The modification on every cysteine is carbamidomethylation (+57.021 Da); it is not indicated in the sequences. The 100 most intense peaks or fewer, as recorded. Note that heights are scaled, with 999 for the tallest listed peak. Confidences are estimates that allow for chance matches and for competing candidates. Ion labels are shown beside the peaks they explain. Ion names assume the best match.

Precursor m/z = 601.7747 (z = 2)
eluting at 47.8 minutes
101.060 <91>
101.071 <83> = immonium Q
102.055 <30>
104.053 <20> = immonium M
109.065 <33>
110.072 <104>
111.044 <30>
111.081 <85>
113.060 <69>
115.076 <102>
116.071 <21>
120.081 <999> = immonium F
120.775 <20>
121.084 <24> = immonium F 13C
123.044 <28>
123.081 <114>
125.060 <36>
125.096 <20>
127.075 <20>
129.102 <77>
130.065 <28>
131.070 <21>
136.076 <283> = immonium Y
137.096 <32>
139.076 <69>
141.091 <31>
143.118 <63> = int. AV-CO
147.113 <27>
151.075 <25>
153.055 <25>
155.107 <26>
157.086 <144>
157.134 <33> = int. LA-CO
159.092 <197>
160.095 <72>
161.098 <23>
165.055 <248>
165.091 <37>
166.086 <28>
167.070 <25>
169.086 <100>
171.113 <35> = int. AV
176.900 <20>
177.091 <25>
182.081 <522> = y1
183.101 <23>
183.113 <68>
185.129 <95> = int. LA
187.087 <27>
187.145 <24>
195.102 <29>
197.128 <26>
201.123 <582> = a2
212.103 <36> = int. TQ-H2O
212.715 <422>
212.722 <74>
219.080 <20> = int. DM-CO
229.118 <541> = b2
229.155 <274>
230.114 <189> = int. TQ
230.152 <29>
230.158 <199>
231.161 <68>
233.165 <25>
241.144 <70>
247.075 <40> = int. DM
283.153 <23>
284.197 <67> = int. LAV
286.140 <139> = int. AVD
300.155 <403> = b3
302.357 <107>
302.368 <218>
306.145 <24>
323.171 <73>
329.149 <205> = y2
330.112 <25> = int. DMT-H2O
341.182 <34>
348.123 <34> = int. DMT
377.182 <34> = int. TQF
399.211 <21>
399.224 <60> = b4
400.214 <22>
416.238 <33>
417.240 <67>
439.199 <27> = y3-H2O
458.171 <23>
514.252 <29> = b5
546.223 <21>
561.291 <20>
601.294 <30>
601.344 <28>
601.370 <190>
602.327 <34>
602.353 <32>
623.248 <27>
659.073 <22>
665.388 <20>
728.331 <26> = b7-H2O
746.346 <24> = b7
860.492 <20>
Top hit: DLAVDMTQFY (confidence 0.99)
Mass error: +1.9 ppm | Observed mass: 1201.535 Da | Peptide ends: one end was not made by the enzyme | Order not fixed by the main ion series: D1-L2, M6-T7

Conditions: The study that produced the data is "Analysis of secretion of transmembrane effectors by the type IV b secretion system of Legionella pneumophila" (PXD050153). The sample derives from Legionella pneumophila. The enzyme used for digestion was trypsin. Instrument: Q Exactive (fragmentation by HCD).